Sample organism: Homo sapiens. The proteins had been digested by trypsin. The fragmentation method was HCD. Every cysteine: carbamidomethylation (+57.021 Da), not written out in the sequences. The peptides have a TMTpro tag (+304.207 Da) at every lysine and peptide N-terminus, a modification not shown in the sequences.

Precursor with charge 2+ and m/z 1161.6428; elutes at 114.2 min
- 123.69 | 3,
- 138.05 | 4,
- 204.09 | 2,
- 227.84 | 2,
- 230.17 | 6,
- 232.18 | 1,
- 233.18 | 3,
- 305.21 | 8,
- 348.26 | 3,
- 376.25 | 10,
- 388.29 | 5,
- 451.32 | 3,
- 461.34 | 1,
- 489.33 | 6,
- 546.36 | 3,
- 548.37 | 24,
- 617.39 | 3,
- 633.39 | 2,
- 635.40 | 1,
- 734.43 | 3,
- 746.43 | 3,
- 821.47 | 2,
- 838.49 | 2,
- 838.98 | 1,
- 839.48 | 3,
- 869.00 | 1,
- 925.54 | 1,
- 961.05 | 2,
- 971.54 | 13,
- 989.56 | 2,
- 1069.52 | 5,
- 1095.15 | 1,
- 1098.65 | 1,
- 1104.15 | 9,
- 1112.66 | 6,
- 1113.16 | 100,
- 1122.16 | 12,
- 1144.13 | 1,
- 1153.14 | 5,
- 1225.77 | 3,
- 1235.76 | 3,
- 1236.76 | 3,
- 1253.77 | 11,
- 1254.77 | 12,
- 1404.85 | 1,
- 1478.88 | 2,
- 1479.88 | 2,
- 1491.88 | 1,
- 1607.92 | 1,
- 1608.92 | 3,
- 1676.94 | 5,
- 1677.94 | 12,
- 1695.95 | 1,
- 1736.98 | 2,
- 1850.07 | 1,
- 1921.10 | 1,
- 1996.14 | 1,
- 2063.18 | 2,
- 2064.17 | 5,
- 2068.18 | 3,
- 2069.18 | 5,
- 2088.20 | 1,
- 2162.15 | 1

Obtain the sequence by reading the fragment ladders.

The precursor is at m/z 1161.6428, its charge is 2+, and its neutral mass is 2321.271 Da.

Series: y; read from: C-terminus; start: water plus a proton (19.018):
y1 451.32: +432.30 = K(+304.21)
y2 548.37: +97.05 = P
y? 1069.52: +521.15 = residues left unassigned
From the end of the y ladder to the whole peptide (MH+): 1252.76 = residues left unassigned

Beginning at a proton (1.007), read the b ions from the N-terminus:
b1 376.25: +375.24 = A with the terminal +304.21
b2 489.33: +113.08 = L/I
b3 546.36: +57.03 = G
b4 633.39: +87.03 = S
b5 734.43: +101.04 = T
b6 821.47: +87.04 = S
b7 1253.77: +432.30 = K(+304.21)
b9 1478.88: +225.11 = possibly P + Q
b10 1607.92: +129.04 = E
Last b ion to MH+ minus water: 696.35 = residues left unassigned

From b 1607.92, y 548.37 and the neutral mass: 167.00 = S(+79.97)

These steps get as far as ALGSTSK{225.11}ES(ph)PK, leaving the gaps open. L = Leu or Ile.

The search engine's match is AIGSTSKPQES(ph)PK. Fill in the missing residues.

Gap 225.11 -> PQ (225.111)
The whole peptide comes to 2321.281 Da, against 2321.271 measured.

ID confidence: confident, 99%
Matched peaks: y1 451.32, y2 548.37, y6 1069.52, b1 376.25, b2 489.33, b3 546.36, b4 633.39, b5 734.43, b6 821.47, b7 1253.77, b9 1478.88, b10 1607.92, y3-H3PO4 617.39, y4-H3PO4 746.43, y6-H3PO4 971.54, b7-H2O 1235.76, b11-H3PO4 1676.94, b11-H3PO4 2+ 838.98, a1 348.26, a2 461.34, a7 1225.77, precursor-H3PO4 2+ 1112.66, cleaved tag 305.21, b7-H2O iso1 1236.76, b7 iso1 1254.77, b9 iso1 1479.88